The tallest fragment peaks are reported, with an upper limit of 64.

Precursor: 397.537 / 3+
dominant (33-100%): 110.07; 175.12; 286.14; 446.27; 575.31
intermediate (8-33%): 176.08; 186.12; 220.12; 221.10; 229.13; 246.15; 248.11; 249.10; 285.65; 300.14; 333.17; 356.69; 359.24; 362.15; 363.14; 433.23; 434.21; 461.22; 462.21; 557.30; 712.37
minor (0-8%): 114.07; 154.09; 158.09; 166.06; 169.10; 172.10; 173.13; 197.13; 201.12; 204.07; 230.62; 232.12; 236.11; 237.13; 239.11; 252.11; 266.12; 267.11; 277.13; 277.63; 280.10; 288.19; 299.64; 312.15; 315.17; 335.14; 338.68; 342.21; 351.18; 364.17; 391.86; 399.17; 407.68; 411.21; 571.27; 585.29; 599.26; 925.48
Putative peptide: QHNVHESIAR
Match confidence: very high, 99%
Calculated monoisotopic mass: 1189.5952 Da | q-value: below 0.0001 | From protein: XRE family transcriptional regulator (Fjoh_3555, A5FE05) | Location: 47-56 | Residues whose order the peaks leave open: Q1-H2, N3-V4
Marked peaks: 110.07 (imm. H), 158.09 (y1-NH3), 173.13 (int(SI-CO)), 175.12 (y1), 201.12 (int(SI)), 229.13 (y2-NH3), 237.13 (int(VH)), 239.11 (int(HE-CO)), 246.15 (y2), 248.11 (b2-H2O), 249.10 (b2-NH3), 252.11 (int(HN)), 266.12 (b2), 267.11 (int(HE)), 299.64 (b5-H2O^2+), 300.14 (b5-NH3^2+), 342.21 (y3-NH3), 351.18 (int(HNV)), 356.69 (y6^2+), 359.24 (y3), 362.15 (b3-H2O), 363.14 (b3-NH3), 364.17 (b6-H2O^2+), 391.86 (p-NH3^3+), 407.68 (b7-H2O^2+), 446.27 (y4), 461.22 (b4-H2O), 462.21 (b4-NH3), 557.30 (y5-H2O), 575.31 (y5), 599.26 (b5-NH3), 712.37 (y6), 925.48 (y8)

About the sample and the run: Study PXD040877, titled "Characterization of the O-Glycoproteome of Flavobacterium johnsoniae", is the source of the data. organism=Flavobacterium johnsoniae UW101. The sample: strain: UW101; material: soluble fraction; extract: SDS-PAGE gel bands, trypsin digest. Enzyme: trypsin. Instrument = Orbitrap Fusion Lumos.